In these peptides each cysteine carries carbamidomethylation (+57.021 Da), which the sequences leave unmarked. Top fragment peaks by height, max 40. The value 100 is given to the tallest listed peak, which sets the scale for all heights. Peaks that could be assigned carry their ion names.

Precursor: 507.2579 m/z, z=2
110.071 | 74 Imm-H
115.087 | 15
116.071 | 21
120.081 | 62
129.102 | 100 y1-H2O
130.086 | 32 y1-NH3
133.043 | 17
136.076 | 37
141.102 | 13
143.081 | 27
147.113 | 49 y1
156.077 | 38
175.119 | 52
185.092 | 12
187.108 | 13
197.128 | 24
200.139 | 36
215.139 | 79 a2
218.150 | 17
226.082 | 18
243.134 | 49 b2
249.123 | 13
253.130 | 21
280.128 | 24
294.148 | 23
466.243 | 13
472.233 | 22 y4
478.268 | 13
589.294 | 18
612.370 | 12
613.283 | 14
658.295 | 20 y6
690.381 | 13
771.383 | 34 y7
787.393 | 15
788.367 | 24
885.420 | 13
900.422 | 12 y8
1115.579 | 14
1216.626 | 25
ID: IELADGHMK
Reliability: secure, 99%
Elemental formula: C43H72N12O14S
Calculated monoisotopic mass: 1012.5012 Da
Share of listed intensity explained: 42%
Bond coverage: 5 of 8

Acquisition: Species in the dataset: Spodoptera frugiperda and Trichoplusia ni. Sample details: strain: Sf21; material: cells; extract: tryptic peptides, high pH reversed-phase prefractionated; method: MaxQuant Andromeda peak list, HCD FTMS. Protease for the digest: trypsin. These are deconvoluted peaks, so an ion of higher charge, the precursor included, can appear at its 1+ m/z.